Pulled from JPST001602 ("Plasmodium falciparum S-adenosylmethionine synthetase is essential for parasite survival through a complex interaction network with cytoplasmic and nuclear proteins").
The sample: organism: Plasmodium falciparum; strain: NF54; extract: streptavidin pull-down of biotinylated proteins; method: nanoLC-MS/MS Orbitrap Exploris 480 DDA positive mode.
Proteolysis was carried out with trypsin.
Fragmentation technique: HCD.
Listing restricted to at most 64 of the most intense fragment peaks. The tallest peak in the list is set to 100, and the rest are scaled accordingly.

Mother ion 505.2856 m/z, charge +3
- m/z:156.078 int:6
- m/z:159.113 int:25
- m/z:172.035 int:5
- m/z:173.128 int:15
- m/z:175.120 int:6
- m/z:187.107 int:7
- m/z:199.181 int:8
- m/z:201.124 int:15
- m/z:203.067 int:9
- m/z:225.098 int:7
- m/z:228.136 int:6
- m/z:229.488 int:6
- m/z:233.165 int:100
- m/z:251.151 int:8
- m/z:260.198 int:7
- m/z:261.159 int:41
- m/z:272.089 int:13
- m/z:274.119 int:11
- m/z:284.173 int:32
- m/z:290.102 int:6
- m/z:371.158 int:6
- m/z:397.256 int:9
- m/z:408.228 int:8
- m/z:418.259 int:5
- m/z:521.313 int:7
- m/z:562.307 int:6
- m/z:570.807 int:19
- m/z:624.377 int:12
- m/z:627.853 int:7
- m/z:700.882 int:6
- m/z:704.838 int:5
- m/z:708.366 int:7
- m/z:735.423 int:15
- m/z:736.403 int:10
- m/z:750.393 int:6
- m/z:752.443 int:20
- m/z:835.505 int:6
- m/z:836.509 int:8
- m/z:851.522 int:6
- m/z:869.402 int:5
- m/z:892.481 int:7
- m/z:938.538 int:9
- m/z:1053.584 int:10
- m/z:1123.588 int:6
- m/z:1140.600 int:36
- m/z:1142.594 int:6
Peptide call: IFISDSVQNILHK
Assignment confidence: 99%
Modifications: none; Formula: C69H112N18O20; Calculated monoisotopic mass: 1512.8300 Da; Intensity explained: 70%; Backbone bonds with an ion: 10 of 12
Peaks accounted for: 284.173 is y2 | 397.256 is y3 | 624.377 is y5 | 752.443 is y6 | 851.522 is y7 | 938.538 is y8 | 1053.584 is y9 | 1140.600 is y10 | 570.807 is y10²⁺ | 700.882 is y12²⁺ | 261.159 is b2 | 735.423 is y6-NH3 | 1123.588 is y10-NH3 | 233.165 is a2 | 159.113 is int(SV-CO) | 173.128 is int(IS-CO) | 187.107 is int(SV) | 201.124 is int(IS) | 203.067 is int(SD) | 228.136 is int(VQ) | 251.151 is int(LH)